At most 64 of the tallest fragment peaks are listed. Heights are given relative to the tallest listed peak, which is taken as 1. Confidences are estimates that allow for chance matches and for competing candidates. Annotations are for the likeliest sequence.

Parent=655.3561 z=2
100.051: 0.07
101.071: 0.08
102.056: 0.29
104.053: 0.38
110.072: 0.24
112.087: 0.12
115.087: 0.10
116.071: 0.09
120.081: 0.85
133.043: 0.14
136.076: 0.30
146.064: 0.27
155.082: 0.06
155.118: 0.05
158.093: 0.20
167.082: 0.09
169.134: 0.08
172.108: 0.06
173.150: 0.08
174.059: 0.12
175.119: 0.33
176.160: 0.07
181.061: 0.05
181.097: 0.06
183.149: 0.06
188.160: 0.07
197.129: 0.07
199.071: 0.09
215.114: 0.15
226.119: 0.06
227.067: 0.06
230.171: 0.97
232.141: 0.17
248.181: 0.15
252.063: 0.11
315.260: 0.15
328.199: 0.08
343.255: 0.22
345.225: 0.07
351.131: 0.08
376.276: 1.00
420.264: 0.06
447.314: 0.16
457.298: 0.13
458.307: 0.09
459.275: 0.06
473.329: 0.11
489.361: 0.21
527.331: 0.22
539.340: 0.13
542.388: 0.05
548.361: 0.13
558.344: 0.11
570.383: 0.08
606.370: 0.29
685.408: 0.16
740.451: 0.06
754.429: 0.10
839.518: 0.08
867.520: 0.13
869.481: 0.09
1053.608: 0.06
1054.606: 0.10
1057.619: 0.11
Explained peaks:
175.119: y(1)
232.141: y(2)
345.225: y(3)
458.307: y(4)
343.255: b(1)
457.298: b(2)
570.383: b(3)
685.408: b(4)
158.093: y(1)-NH3
215.114: y(2)-NH3
328.199: y(3)-NH3
527.331: y(5)-H3PO4
869.481: y(8)-H3PO4
754.429: b(5)-H3PO4
867.520: b(6)-H3PO4
315.260: a(1)
542.388: a(3)
606.370: precursor-H3PO4++
112.087: immonium R-NH3
230.171: cleaved tag
Call: [TMT6plex]-LNLDS[Phospho]IIGR
Match confidence: secure, 99%
Monoisotopic mass: 1308.7006 Da; Matched intensity: 36%; Protein: Serine/threonine-protein phosphatase PP1-alpha catalytic subunit (PPP1CA, P62136); Protein positions: 7-15; Taxon: Homo sapiens; Measured neutral mass: 1308.698 Da

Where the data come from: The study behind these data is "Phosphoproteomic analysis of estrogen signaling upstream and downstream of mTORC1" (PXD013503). Organism of origin: Homo sapiens. Sample conditions: strain: MCF-7; material: cells; mixed conditions: estrogen; estrogen plus rapamycin. Which instrument? Q Exactive.